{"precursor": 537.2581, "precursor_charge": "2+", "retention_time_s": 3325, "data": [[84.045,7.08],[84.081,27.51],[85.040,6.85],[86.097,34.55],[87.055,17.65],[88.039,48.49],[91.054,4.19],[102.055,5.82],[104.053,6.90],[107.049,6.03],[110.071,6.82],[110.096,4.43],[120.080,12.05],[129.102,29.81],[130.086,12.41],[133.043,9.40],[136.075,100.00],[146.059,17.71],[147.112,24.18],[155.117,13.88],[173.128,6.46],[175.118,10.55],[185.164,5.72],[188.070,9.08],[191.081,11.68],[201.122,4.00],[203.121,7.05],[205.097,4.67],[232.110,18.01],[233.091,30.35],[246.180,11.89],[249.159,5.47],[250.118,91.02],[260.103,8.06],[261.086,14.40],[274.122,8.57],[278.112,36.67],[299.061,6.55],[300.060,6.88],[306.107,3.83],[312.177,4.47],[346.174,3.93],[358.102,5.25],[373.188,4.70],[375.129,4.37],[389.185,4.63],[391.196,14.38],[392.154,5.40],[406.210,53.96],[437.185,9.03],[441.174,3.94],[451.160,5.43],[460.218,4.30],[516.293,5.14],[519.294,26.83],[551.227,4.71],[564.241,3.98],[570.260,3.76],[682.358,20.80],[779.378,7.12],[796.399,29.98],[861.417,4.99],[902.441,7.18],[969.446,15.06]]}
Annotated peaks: y1 at 147.112, y2 at 246.180, y3 at 406.210, y4 at 519.294, y5 at 682.358, y6 at 796.399, b2 at 278.112, b3 at 392.154, y1-H2O at 129.102, y1-NH3 at 130.086, y3-NH3 at 389.185, y6-NH3 at 779.378, b2-H2O at 260.103, b2-NH3 at 261.086, b3-NH3 at 375.129, a1 at 87.055, a2 at 250.118, int(IC(cam)) at 274.122, int(IC(cam)V) at 373.188, int(NYI) at 391.196, int(YIC(cam)) at 437.185, int(YNY) at 441.174, int(NYIC(cam)) at 551.227, Imm-K-NH3 at 84.081, Imm-L/I at 86.097, Imm-C(cam) at 133.043, Imm-Y at 136.075
Candidate: NYNYIC(cam)VK, 99%
Modified residues: carbamidomethylation on C6
Formula: C48H72N12O14S
Theoretical neutral mass: 1072.5012 Da
Matched intensity: 65%
Bond coverage: 6 of 7
Observed mass: 1072.502 Da
Order not shown by the fragments: N1-Y2

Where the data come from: Source organism: Mytilus edulis. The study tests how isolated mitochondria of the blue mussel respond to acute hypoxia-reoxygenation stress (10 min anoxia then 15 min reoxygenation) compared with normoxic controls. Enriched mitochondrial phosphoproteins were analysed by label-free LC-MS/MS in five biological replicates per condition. Proteins were proteolysed with trypsin. Analysis was carried out on Q Exactive.